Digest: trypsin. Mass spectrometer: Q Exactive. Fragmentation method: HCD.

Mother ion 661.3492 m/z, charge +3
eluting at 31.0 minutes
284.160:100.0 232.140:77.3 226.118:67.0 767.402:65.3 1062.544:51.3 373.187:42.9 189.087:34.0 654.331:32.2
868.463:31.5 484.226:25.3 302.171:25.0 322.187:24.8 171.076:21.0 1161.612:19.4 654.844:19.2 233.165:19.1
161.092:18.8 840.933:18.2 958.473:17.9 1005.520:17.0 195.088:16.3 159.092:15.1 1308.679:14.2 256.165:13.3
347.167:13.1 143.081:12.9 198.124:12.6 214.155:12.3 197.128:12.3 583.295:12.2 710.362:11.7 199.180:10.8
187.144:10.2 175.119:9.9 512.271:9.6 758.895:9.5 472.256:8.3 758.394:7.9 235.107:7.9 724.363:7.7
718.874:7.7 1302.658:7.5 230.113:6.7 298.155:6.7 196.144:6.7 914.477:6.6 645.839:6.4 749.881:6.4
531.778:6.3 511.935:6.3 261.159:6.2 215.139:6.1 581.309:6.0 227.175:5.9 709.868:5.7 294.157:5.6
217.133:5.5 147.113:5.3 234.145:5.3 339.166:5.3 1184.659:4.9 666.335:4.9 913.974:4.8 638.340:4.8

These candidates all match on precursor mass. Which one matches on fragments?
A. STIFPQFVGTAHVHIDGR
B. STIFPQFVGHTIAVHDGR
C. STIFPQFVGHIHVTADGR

Option B, STIFPQFVGHTIAVHDGR. The b and y ions that match come to 15 for A, 18 for B and 16 for C.

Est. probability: 99%
Ions assigned: y1 = 175.119, y2 = 232.140, y3 = 347.167, y4 = 484.226, y5 = 583.295, y6 = 654.331, y8 = 868.463, y9 = 1005.520, y10 = 1062.544, y10²⁺ = 531.778, y11 = 1161.612, y11²⁺ = 581.309, y12 = 1308.679, y12²⁺ = 654.844, y13²⁺ = 718.874, y15²⁺ = 840.933, b2 = 189.087, b3 = 302.171, y12-H2O²⁺ = 645.839, y13-H2O²⁺ = 709.868, y13-NH3²⁺ = 710.362, y14-H2O²⁺ = 758.394, b2-H2O = 171.076, b3-H2O = 284.160, a2 = 161.092, int. TI-CO = 187.144, int. GH = 195.088, int. TI-H2O = 197.128, int. PQ-CO = 198.124, int. TI = 215.139, int. PQ = 226.118, int. IF-CO = 233.165, int. IF = 261.159, int. VGH = 294.157, int. FPQ = 373.187, int. PQFV = 472.256, int. PQFVGH = 666.335, y14-H2O²⁺ M+1 = 758.895